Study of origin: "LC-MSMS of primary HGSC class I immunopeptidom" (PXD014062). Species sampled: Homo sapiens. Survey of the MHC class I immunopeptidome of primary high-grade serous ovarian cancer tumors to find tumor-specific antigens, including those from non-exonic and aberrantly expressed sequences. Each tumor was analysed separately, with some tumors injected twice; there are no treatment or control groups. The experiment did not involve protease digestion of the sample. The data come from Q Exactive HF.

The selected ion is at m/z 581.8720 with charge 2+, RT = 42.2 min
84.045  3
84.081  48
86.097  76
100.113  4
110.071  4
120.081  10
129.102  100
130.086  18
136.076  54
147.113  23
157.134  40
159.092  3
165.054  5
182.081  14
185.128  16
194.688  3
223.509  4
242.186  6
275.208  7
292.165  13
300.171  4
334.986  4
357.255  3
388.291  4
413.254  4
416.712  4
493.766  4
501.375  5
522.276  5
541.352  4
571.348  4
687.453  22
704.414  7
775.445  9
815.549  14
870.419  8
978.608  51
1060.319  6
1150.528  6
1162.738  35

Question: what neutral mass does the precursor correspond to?
1161.729 Da = 2 × (m/z − 1.00728).

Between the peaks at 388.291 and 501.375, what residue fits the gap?
The peaks are 113.084 apart, matching leucine or isoleucine (L/I) with residue mass 113.084.

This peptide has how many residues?
It has 9 residues.

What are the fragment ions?
147.11: y1; 275.21: y2; 388.29: y3; 501.38: y4; 687.45: y5; 815.55: y6; 978.61: y7; 185.13: b2; 775.45: b6; 129.10: y1-H2O; 130.09: y1-NH3; 157.13: a2; 1162.74: prec; 242.19: int LK; 292.17: int YK; 300.17: int WL; 413.25: int WLL; 541.35: int KWLL; 84.08: immonium K-NH3; 86.10: immonium L/I; 136.08: immonium Y; 159.09: immonium W

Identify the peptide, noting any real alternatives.
1. ALYKWLLKK	99%

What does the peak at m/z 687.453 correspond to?
Identity of m/z 687.453: y5 - the last 5 residues (WLLKK), charge 1+.

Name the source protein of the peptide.
Nuclear receptor coactivator 4 (NCOA4, Q13772), residues 426 to 434.